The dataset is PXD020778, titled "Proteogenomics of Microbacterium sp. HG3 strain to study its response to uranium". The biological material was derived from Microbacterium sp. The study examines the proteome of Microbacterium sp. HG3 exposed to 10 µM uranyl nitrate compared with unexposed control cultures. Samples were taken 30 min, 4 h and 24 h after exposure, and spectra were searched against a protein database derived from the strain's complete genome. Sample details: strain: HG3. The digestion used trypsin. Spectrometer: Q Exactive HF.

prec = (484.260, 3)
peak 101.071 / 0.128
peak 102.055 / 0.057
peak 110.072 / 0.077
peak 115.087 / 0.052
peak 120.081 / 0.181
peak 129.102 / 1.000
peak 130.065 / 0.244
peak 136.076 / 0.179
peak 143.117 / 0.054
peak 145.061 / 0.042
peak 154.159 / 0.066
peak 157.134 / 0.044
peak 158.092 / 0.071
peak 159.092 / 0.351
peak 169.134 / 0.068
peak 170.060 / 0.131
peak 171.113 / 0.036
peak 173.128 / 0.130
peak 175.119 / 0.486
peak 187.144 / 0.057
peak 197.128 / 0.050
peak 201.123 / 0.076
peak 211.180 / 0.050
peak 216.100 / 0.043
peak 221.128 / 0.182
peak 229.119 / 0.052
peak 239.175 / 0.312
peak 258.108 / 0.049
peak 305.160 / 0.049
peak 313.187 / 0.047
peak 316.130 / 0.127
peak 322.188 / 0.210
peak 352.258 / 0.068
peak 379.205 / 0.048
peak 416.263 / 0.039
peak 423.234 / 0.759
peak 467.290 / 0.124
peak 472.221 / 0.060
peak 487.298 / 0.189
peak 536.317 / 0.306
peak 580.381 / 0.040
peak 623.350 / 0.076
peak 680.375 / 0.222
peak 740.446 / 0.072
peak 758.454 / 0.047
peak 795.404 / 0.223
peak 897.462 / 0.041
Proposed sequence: IKWEVDGSLTFR, probability 0.98
PTMs: none
Elemental formula: C67H103N17O19
Explained intensity: 49%
Cleavages seen: 7 of 11
Order taken from the database: I1-V5
Annotated peaks:
423.234,y3
175.119,y1
159.092,W immonium
536.317,y4
795.404,y7
680.375,y6
322.188,y2
120.081,F immonium
173.128,int(SL-CO)
316.130,int(WE)
623.350,y5
201.123,int(SL)
158.092,y1-NH3
102.055,E immonium
229.119,int(EV)
305.160,y2-NH3
145.061,int(GS)
Likely also present: VKGVPVLGTLAQLR [z=3] - y3 416.263, y4 487.298, b6 580.381, y7 758.454